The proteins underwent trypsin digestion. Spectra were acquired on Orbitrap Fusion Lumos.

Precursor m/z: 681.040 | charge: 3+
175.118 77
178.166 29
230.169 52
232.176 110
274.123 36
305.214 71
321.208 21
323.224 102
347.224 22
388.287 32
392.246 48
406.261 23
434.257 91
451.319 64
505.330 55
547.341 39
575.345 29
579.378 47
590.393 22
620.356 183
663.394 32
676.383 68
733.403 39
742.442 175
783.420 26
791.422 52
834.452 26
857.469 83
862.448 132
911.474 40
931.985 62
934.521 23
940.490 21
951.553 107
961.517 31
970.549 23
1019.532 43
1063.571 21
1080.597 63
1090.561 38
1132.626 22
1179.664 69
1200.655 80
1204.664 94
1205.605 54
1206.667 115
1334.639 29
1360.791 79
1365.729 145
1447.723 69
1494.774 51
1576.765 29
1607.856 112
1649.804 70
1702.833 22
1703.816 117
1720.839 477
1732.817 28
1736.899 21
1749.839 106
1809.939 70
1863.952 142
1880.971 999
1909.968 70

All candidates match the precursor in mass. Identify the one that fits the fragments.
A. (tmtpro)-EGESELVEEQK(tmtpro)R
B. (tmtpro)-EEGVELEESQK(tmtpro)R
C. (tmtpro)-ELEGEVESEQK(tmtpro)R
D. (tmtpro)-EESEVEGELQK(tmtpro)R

Option C.

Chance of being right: 0.99
Explained peaks: 175.118 = y1, 305.214 = tag ion, 406.261 = a1, 434.257 = b1, 547.341 = b2, 590.393 = y2-17, 676.383 = b3, 733.403 = b4, 834.452 = a5, 862.448 = b5, 934.521 = y5-17, 951.553 = y5, 961.517 = b6, 1063.571 = y6-17, 1080.597 = y6, 1090.561 = b7, 1179.664 = y7, 1365.729 = y9, 1494.774 = y10, 1607.856 = y11